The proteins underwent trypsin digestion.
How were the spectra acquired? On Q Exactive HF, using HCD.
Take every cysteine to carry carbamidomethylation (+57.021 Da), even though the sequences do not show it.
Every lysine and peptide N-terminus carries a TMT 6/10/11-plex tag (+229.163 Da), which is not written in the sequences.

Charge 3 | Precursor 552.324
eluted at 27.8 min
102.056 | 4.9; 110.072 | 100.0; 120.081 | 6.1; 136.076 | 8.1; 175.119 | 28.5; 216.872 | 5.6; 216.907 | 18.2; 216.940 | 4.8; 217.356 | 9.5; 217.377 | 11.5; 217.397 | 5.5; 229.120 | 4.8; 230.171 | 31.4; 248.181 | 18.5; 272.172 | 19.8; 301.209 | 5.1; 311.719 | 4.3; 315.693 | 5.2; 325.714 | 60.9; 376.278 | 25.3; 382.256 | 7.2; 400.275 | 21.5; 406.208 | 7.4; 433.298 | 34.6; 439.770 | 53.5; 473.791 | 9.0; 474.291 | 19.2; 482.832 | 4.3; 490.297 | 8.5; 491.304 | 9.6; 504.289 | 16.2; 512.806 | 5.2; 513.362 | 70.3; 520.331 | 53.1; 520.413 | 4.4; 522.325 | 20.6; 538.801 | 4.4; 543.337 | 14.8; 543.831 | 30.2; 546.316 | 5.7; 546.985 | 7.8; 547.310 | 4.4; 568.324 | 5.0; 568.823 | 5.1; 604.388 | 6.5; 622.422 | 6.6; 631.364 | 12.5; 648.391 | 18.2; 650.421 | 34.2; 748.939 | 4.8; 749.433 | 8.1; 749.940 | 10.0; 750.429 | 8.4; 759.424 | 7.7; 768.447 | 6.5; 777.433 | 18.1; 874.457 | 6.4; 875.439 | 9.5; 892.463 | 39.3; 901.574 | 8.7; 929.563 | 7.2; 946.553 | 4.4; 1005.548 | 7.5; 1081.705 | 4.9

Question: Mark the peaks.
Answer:
- 376.278: y(1)
- 433.298: y(2)
- 520.331: y(3)
- 648.391: y(4)
- 777.433: y(5)
- 892.463: y(6)
- 1005.548: y(7)
- 301.209: b(1)
- 400.275: b(2)
- 513.362: b(3)
- 650.421: b(4)
- 325.714: b(4)^2
- 382.256: b(5)^2
- 439.770: b(6)^2
- 504.289: b(7)^2
- 568.324: b(8)^2
- 631.364: y(4)-NH3
- 315.693: y(4)-H2O^2
- 759.424: y(5)-H2O
- 874.457: y(6)-H2O
- 875.439: y(6)-NH3
- 622.422: a(4)
- 546.316: parent-H2O^3
- 229.120: internal ID
- 102.056: imm. E
- 110.072: imm. H
- 230.171: intact tag
- 568.823: b(8)^2 iso1

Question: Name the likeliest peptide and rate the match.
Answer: AVIHIDEQSGK - confident

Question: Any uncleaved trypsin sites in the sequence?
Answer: None were missed.

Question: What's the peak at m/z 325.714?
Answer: m/z 325.714 is labelled b(4)^2, which refers to the first 4 residues (AVIH), charge 2+.

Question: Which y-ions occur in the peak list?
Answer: y1, y2, y3, y4, y5, y6 and y7.

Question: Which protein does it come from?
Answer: DNA-directed RNA polymerase subunit (Polr3a, A0ABK0KWI8), residues 1237 to 1247; it is shared, with other genes numbering 1.